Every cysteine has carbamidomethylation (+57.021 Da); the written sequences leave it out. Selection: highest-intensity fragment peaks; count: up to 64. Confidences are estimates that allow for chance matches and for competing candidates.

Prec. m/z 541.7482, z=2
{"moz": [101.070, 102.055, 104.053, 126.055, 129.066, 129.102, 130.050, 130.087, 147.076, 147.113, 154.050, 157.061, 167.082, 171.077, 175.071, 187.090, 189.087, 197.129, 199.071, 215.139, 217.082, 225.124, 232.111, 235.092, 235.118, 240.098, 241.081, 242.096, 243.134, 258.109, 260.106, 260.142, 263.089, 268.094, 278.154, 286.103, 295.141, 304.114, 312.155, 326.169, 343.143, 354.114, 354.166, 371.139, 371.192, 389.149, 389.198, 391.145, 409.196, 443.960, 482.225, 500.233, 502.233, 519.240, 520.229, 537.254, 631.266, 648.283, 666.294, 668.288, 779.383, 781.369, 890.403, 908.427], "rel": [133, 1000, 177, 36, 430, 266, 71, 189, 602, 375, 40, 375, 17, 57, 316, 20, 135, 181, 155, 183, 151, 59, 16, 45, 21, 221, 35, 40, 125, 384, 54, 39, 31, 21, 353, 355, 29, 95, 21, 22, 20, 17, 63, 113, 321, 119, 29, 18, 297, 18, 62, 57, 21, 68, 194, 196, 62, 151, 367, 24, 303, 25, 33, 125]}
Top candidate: SSEIEQMMK
Reliability: secure, 99%
Modifications: none
Formula: C43H75N11O17S2
Mass error: +3.2 ppm
Matched intensity: 85%
Cleavages seen: 7 of 8
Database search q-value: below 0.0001
Protein match: V-type ATP synthase alpha chain (atpA, A0A0B7GVM1)
Position in protein: 461-469
Residues the ladder does not order: none
Annotation:
m/z 147.11: y1
m/z 278.15: y2
m/z 409.20: y3
m/z 537.25: y4
m/z 666.29: y5
m/z 779.38: y6
m/z 908.43: y7
m/z 175.07: b2
m/z 304.11: b3
m/z 129.10: y1-18
m/z 130.09: y1-17
m/z 260.14: y2-18
m/z 519.24: y4-18
m/z 520.23: y4-17
m/z 648.28: y5-18
m/z 157.06: b2-18
m/z 286.10: b3-18
m/z 147.08: a2
m/z 189.09: int SE-28
m/z 199.07: int SE-18
m/z 215.14: int EI-28
m/z 217.08: int SE
m/z 225.12: int EI-18
m/z 232.11: int QM-28
m/z 235.09: int MM-28
m/z 240.10: int EQ-18
m/z 243.13: int EI
m/z 258.11: int EQ
m/z 260.11: int QM
m/z 263.09: int MM
m/z 371.14: int EQM-18
m/z 371.19: int IEQ
m/z 389.15: int EQM
m/z 391.15: int QMM
m/z 500.23: int EIEQ
m/z 502.23: int IEQM
m/z 101.07: immonium Q
m/z 102.06: immonium E
m/z 104.05: immonium M

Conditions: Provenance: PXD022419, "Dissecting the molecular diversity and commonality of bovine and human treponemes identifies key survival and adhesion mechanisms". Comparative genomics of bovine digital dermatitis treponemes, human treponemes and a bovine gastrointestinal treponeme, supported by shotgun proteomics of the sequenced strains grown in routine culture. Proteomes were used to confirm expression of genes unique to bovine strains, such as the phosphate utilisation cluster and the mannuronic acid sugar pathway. Sample details: material: cell pellet. Cleaved with trypsin. The data come from Q Exactive.